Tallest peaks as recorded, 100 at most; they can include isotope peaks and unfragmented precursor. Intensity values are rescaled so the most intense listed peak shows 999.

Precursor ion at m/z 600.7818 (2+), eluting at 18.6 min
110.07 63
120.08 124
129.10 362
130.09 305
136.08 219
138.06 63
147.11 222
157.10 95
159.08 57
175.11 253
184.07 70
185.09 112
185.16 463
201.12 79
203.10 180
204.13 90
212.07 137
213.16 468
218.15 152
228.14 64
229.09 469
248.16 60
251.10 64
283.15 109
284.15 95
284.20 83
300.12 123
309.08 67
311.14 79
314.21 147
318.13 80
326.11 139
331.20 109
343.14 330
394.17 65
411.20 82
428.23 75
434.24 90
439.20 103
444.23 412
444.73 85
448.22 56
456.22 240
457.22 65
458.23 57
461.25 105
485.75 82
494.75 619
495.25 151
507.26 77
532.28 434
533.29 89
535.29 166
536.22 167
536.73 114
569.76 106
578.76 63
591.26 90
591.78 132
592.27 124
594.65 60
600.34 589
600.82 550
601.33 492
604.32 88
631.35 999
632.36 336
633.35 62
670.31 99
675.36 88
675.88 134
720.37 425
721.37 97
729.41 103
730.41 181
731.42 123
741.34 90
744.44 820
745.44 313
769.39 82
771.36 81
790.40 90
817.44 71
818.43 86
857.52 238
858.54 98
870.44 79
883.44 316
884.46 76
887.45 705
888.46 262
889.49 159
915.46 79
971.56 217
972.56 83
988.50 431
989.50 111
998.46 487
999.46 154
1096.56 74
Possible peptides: {"TTDYGQTWTK": 0.99}
Modified residues: none
Monoisotopic mass: 1199.5459 Da
Error: +2.6 ppm
Share of listed intensity explained: 21%
Source protein: Glycosyl hydrolase BNR repeat-containing protein (Celly_1541, F0R9N3)
Protein positions: 637-646
Measured neutral mass: 1199.549 Da
Order taken from the database: G5-Q6
Fragment matches: {"147.11": "y1", "248.16": "y2", "434.24": "y3", "535.29": "y4", "720.37": "y6", "883.44": "y7", "998.46": "y8", "203.10": "b2", "318.13": "b3", "129.10": "y1-H2O", "130.09": "y1-NH3", "185.09": "b2-H2O", "300.12": "b3-H2O", "175.11": "a2", "591.78": "precursor-H2O 2+", "592.27": "precursor-NH3 2+", "136.08": "Y immonium", "721.37": "y6 iso1", "999.46": "y8 iso1"}

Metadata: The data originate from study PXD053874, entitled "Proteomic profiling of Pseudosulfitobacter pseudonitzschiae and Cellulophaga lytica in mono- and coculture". The study covers Cellulophaga lytica and Pseudosulfitobacter pseudonitzschiae. Sample conditions: material: cells from agar colonies; medium: RMAR agar (1.2% agar). The proteins were cleaved with trypsin. The instrument was Orbitrap Exploris 480, and the fragmentation method was HCD.